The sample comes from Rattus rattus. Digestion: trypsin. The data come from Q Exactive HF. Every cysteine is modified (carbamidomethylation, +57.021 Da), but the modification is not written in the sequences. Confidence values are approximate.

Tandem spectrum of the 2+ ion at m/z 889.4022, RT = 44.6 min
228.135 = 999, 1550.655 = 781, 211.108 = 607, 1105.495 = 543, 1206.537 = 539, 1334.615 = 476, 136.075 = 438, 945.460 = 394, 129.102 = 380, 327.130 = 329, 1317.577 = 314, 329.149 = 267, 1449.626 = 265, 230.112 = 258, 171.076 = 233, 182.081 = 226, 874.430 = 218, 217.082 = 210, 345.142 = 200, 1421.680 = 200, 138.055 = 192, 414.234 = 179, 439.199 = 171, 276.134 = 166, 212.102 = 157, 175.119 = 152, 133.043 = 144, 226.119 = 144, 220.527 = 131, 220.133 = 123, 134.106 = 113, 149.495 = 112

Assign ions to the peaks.
182.081 y1, 329.149 y2, 874.430 y6, 945.460 y7, 1105.495 y8, 1206.537 y9, 1334.615 y10, 1550.655 y12, 228.135 b2, 1449.626 b12, 439.199 y3-H2O, 1317.577 y10-NH3, 211.108 b2-NH3, 212.102 internal QT-H2O, 217.082 internal TD, 230.112 internal QT, 276.134 internal FQ, 327.130 internal QTD-H2O, 345.142 internal QTD, 133.043 imm(C(cam)), 136.075 imm(Y)

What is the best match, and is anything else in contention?
VQTDQTCANRFQFY
Estimated confidence: 0.99

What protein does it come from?
Cathepsin G (Ctsg, P17977, Rattus norvegicus), residues 167 to 180.

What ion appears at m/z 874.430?
m/z 874.430 is assigned as y6, that is, the last 6 residues (NRFQFY), charge 1+.

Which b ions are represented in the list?
b2 and b12.